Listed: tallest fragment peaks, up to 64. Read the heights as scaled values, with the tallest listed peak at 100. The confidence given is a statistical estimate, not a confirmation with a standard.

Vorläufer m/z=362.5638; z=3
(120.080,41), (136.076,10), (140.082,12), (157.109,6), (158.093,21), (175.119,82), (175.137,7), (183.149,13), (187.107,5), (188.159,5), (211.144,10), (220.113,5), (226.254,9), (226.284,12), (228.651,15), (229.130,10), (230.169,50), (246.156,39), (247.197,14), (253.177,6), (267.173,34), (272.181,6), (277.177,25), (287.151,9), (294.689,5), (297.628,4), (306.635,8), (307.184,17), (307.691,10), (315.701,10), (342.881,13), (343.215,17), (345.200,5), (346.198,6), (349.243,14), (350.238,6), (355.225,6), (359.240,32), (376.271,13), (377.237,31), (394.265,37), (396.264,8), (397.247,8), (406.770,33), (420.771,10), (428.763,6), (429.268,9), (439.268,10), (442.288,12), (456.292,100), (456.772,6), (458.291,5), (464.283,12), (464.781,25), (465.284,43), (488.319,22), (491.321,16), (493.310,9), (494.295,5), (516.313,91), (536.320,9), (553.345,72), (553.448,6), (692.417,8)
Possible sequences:
  (+229.16)-FRPPIAR (confident)
Molecular formula: C48[13C]4H85N14[15N]O10
Protein match: Quinone oxidoreductase-like protein 1 (CRYZL1, O95825)
Organism: Homo sapiens
Order not fixed by the main ion series: none
Labelled peaks: 120.08: F immonium, 157.11: y1-H2O, 158.09: y1-NH3, 175.12: y1, 183.15: internal-PI-CO, 211.14: internal-PI, 228.65: y4++, 229.13: y2-NH3, 230.17: cleaved tag, 246.16: y2, 267.17: b2++, 277.18: y5++, 307.18: b3-NH3++, 315.70: b3++, 349.24: a1, 355.23: y6++, 359.24: y3, 377.24: b1, 420.77: b5++, 439.27: y4-NH3, 456.29: y4, 516.31: b2-NH3, 536.32: y5-NH3, 553.35: y5, 692.42: y6-NH3

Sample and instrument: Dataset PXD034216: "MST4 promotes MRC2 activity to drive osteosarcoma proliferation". The sample is from Homo sapiens. Sample conditions: strain: SaOS-2; material: osteosarcoma cells; tmt mix: MST4 overexpression and empty vector control, three replicates each. Proteolytic enzyme: trypsin. Acquired on Orbitrap Fusion with HCD.